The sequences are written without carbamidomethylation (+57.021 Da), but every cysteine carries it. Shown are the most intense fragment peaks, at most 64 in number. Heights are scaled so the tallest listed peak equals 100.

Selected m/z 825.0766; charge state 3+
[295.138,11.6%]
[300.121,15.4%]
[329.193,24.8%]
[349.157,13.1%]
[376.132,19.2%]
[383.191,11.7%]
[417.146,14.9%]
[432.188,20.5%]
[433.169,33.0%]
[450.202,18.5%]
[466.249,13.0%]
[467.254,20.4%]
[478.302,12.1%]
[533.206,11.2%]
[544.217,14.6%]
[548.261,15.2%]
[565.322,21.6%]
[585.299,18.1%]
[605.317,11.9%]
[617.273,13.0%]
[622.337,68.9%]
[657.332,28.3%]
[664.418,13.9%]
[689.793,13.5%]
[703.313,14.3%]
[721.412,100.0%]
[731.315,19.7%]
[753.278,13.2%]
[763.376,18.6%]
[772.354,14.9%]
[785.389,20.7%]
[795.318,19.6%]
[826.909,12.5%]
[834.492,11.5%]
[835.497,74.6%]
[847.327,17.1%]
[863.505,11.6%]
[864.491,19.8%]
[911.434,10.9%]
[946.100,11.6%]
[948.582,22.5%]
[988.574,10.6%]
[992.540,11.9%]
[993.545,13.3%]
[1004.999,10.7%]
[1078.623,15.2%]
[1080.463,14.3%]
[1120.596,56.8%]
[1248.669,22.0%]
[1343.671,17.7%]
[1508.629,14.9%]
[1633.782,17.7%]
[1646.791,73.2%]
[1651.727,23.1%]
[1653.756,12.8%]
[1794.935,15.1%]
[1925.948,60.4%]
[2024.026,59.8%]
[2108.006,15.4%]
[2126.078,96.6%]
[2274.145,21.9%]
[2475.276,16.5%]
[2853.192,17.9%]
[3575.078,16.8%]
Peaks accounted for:
329.193 y3
349.157 b3
432.188 b4-H2O
433.169 b4-NH3
450.202 b4
466.249 y4
565.322 y5
605.317 y6-NH3
622.337 y6
689.793 b13-NH3++
721.412 y7
834.492 y8
1078.623 y10
1508.629 b14-H2O
2024.026 y19
2108.006 y20-NH3
Candidate: SNFTVDCSKAGNNMLLVGVHGPR
Estimated confidence: 0.90
Other contenders: n/a
Formula: C104H169N33O33S2
Matched intensity: 30%
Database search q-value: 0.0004
Source protein: Filamin-A (Flna, Q8BTM8)
Residues: 2576-2598
Order not fixed by the main ion series: S1-F3, V5-N13, M14-L15, G21-R23

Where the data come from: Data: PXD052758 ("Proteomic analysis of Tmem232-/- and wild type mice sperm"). The sample under study is from Mus musculus. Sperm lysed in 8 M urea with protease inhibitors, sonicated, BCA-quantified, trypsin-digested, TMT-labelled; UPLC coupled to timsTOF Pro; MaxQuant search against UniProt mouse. Conditions of this sample: material: sperm from caudal epididymis; time: 8 weeks old; multiplexed genotypes: Tmem232 knockout and wild type. Proteolytic enzyme: trypsin. Instrument for these spectra: timsTOF Pro. The peak lists were processed by MaxQuant, which moves fragments of known charge to their 1+ m/z.